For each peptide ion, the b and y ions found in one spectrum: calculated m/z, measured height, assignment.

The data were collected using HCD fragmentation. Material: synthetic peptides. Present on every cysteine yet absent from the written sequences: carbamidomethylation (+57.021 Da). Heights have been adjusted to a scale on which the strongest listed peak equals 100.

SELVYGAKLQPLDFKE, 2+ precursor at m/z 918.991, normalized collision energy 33
pic 148.060 / 1 (y1)
pic 217.082 / 74 (b2)
pic 276.155 / 25 (y2)
pic 330.166 / 100 (b3)
pic 423.224 / 23 (y3)
pic 429.234 / 22 (b4)
pic 481.271 / 1 (b9++)
pic 538.251 / 11 (y4)
pic 592.298 / 4 (b5)
pic 623.346 / 2 (y11++)
pic 649.319 / 2 (b6)
pic 651.335 / 1 (y5)
pic 704.877 / 8 (y12++)
pic 720.356 / 5 (b7)
pic 748.388 / 47 (y6)
pic 754.411 / 4 (y13++)
pic 810.953 / 3 (y14++)
pic 848.451 / 2 (b8)
pic 876.446 / 4 (y7)
pic 961.535 / 11 (b9)
pic 989.530 / 8 (y8)
pic 1089.594 / 18 (b10)
pic 1117.625 / 8 (y9)
pic 1188.662 / 5 (y10)
pic 1245.684 / 22 (y11)
pic 1299.731 / 2 (b12)
pic 1408.747 / 24 (y12)
pic 1414.758 / 9 (b13)
pic 1507.816 / 5 (y13)
pic 1561.826 / 2 (b14)

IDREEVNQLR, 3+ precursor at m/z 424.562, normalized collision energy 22
pic 175.119 / 9 (y1)
pic 208.634 / 2 (y3++)
pic 229.118 / 5 (b2)
pic 257.635 / 3 (b4++)
pic 265.656 / 12 (y4++)
pic 288.203 / 25 (y2)
pic 315.190 / 4 (y5++)
pic 322.156 / 20 (b5++)
pic 371.690 / 10 (b6++)
pic 385.219 / 1 (b3)
pic 416.262 / 41 (y3)
pic 428.712 / 11 (b7++)
pic 492.741 / 4 (b8++)
pic 514.262 / 11 (b4)
pic 522.283 / 20 (y8++)
pic 530.305 / 83 (y4)
pic 579.797 / 100 (y9++)
pic 629.373 / 5 (y5)
pic 643.305 / 61 (b5)
pic 742.373 / 21 (b6)
pic 856.416 / 4 (b7)

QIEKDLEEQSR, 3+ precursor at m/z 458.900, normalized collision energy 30
pic 175.119 / 22 (y1)
pic 242.150 / 3 (b2)
pic 262.151 / 30 (y2)
pic 371.193 / 3 (b3)
pic 381.193 / 1 (y6++)
pic 390.210 / 60 (y3)
pic 502.754 / 17 (y8++)
pic 519.252 / 100 (y4)
pic 567.275 / 19 (y9++)
pic 623.817 / 5 (y10++)
pic 648.295 / 58 (y5)
pic 727.398 / 3 (b6)
pic 761.379 / 15 (y6)
pic 876.406 / 21 (y7)
pic 1004.501 / 2 (y8)